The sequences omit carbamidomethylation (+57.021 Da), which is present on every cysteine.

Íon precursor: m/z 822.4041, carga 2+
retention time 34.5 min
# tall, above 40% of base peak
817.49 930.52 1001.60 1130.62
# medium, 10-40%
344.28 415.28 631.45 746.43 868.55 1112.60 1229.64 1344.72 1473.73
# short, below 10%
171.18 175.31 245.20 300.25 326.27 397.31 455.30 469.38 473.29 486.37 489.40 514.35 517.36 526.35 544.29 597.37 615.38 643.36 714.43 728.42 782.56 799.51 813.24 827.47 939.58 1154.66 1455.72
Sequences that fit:
- AVEDVEAIADNGWVR 99%
PTMs: none
Formula: C71H110N20O25
Precursor mass error: -0.9 ppm
Intensity explained: 84%
Cleavages seen: 11 of 14
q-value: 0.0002
Measured neutral mass: 1642.794 Da
Order not shown by the fragments: A1-V2, G12-V14
Peaks accounted for: [(1130.62, "y10+"), (817.49, "y7+"), (1001.60, "y9+"), (930.52, "y8+"), (631.45, "y5+"), (1344.72, "y12+"), (746.43, "y6+"), (415.28, "b4+"), (1229.64, "y11+"), (1473.73, "y13+"), (1112.60, "y10-H2O+"), (486.37, "a5+"), (714.43, "b7+"), (171.18, "b2+"), (615.38, "a6+ or y11++"), (514.35, "b5+"), (643.36, "b6+"), (300.25, "b3+"), (1455.72, "y13-H2O+"), (517.36, "y4+"), (175.31, "y1+"), (397.31, "b4-H2O+"), (827.47, "b8+")]

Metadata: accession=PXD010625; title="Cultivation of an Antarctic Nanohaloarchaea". The protease used was trypsin. Spectra from Orbitrap Fusion Lumos. MS2 resolution: low (0.5 m/z tolerance).